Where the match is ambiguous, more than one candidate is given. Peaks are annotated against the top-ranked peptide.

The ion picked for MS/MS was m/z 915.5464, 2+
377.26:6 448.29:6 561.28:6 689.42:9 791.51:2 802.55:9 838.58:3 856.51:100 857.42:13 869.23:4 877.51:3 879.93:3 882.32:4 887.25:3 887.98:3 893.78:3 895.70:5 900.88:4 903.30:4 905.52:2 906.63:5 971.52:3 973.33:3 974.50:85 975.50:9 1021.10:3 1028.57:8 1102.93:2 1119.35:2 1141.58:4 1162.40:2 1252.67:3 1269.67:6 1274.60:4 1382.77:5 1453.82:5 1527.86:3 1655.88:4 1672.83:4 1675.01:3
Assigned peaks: {"b1+": 377.26, "b2+": 448.29, "b3+": 561.28, "b4+": 689.42, "b5+": 802.55, "y8-H2O+": 838.58, "y8+": 856.51, "y8+ isotope": 857.42, "p-H2O++": 906.63, "y9+": 971.52, "b7+": 974.50, "b7+ isotope": 975.50, "y10+": 1028.57, "y12-NH3+": 1252.67, "y12+": 1269.67, "y13+": 1382.77, "y14+": 1453.82, "b14+": 1655.88}
Peptide candidates:
1. [TMT6plex]-FALQLGDPSTGLLIR, high, 99%
PTMs: a TMT 6/10/11-plex tag on the N-terminus
Precursor error: +9.2 ppm
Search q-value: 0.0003
Protein: tRNA 2'-phosphotransferase 1 (TRPT1, Q86TN4)
Residues: 87-101
Neutral mass: 1829.078 Da
Residues the ladder does not order: P8-I14

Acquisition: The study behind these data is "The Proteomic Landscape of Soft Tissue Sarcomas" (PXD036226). The sample material stems from Homo sapiens. Sample conditions: material: formalin-fixed paraffin-embedded tumour tissue; clinical group: soft tissue sarcoma; mixed: 10 sarcoma patient samples plus pooled reference; fraction: high-pH fraction 04. The proteins underwent trypsin digestion. Acquisition details: instrument Orbitrap Fusion Lumos, fragmentation CID. MS2 resolution: low (0.5 m/z tolerance).